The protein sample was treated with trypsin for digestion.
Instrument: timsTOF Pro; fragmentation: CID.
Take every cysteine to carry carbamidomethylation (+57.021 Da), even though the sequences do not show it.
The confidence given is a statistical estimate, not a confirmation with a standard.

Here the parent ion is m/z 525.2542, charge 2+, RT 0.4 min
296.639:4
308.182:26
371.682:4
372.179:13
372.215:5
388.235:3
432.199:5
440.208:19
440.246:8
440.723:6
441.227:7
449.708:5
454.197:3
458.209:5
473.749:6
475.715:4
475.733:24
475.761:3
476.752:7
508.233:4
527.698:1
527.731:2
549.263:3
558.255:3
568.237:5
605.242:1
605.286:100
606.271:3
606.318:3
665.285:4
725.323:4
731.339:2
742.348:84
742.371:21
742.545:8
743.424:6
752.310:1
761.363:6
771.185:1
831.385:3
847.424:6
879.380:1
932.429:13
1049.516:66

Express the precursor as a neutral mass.
Neutral mass: 1048.494 Da; formula: (m/z − 1.00728) × 2.

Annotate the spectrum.
| m/z | ion |
|---|---|
| 371.682 | y6++ |
| 372.179 | b7-H2O++ |
| 388.235 | y3 |
| 440.208 | y7++ |
| 475.733 | y8++ |
| 605.286 | y5 |
| 725.323 | y6-NH3 |
| 742.348 | y6 |
| 761.363 | b7 |
| 1049.516 | p |

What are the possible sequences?
  VAHHGCVNR: near certain, 99%

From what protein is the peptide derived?
Protein HEAT STRESS TOLERANT DWD 1 (HTD1, Q9ZUN8), residues 156 to 164; number of other genes with the same peptide: 2.